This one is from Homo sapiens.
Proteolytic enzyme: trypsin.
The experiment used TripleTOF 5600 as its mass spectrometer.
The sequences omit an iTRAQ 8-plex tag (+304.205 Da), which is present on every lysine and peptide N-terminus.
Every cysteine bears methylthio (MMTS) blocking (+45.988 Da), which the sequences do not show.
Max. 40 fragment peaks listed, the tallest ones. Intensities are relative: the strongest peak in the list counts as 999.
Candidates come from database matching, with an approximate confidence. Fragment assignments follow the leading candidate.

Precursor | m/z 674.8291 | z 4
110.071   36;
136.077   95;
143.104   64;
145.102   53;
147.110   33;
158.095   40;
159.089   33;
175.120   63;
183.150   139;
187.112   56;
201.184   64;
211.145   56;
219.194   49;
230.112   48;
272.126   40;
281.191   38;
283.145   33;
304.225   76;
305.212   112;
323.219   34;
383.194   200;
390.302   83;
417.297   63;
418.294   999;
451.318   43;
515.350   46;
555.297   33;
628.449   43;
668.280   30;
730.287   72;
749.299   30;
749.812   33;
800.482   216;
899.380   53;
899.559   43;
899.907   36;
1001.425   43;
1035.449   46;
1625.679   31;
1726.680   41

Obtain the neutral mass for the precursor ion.
From (m/z − 1.00728) × 4 we get 2695.287 Da.

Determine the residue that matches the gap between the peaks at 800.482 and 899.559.
Difference 99.077, in line with valine (V) (residue mass 99.068).

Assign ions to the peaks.
- y1+, 175.120
- y6+, 730.287
- y8+, 1001.425
- y12++, 749.299
- y13+, 1625.679
- y14+, 1726.680
- y15++, 899.380
- b1+, 418.294
- b2+, 515.350
- b5+, 800.482
- b6+, 899.559
- y1-NH3+, 158.095
- a1+, 390.302
- internal PI-CO, 183.150
- internal PI, 211.145
- internal TQ, 230.112
- internal GDV, 272.126
- internal PIGD, 383.194
- imm(Y), 136.077
- intact tag, 305.212

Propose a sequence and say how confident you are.
LPIGDVATQYFADRDMFCAGR
Match probability: 99%
Close rivals: none

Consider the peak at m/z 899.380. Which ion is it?
Peak at m/z 899.380, assigned y15++: the last 15 residues (ATQYFADRDMFCAGR), charge 2+.

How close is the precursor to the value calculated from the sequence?
theoretical_mz=674.8289; error=+0.3 ppm.